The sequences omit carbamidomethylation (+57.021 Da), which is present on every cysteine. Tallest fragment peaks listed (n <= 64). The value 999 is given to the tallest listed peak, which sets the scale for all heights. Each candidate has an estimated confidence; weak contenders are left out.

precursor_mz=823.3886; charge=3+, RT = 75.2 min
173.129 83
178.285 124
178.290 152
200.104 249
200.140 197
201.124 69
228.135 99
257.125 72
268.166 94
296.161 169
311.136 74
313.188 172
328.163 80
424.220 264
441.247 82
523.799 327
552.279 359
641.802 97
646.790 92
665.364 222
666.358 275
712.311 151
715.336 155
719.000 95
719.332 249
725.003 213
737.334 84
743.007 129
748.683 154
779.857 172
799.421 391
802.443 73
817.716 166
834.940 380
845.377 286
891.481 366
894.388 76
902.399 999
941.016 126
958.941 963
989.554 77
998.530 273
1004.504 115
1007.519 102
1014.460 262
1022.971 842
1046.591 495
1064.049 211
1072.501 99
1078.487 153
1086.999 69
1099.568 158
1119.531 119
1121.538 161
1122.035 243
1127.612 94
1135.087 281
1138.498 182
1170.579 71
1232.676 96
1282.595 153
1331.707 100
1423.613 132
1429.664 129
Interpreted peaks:
802.443	y6
1004.504	y8 +SD
1119.531	y9 +D
1282.595	y10 +Y
641.802	y10++
1429.664	y11 +F
715.336	y11++
779.857	y12++ +E
845.377	y13++ +M
902.399	y14++ +N
958.941	y15++ +L
1022.971	y16++ +Q
1086.999	y17++ +Q
725.003	y17+++
748.683	y18+++ +A
296.161	b3 +(-17.03)-QLA
424.220	b4 +Q
552.279	b5 +Q
665.364	b6 +L
1014.460	y16-NH3++
1078.487	y17-NH3++
268.166	a3
817.716	parent-NH3+++
200.104	int AQ
200.140	int LN-CO
228.135	int LN
257.125	int QQ
313.188	int LAQ
328.163	int AQQ
441.247	int LAQQ
Proposed sequence: (-17.03)-QLAQQLNMEFYDSDQEIEKR
P(correct): 99%
Chemical formula: C106H162N28O38S
Monoisotopic mass: 2467.1326 Da
Mass error: +4.6 ppm
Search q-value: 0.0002
From protein: Shikimate kinase 1 (aroK, P0A6D9)
Protein positions: 23-42
Protein's organism: Escherichia coli
Neutral mass: 2467.144 Da
Residues whose order the peaks leave open: Q1-L2, S13-D14, Q15-R20

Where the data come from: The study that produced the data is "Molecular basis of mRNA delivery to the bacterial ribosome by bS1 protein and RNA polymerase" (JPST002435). Organism(s): Escherichia coli. Proteolytic enzyme: trypsin. MS2 spectra: HCD, acquired on Orbitrap Fusion Lumos.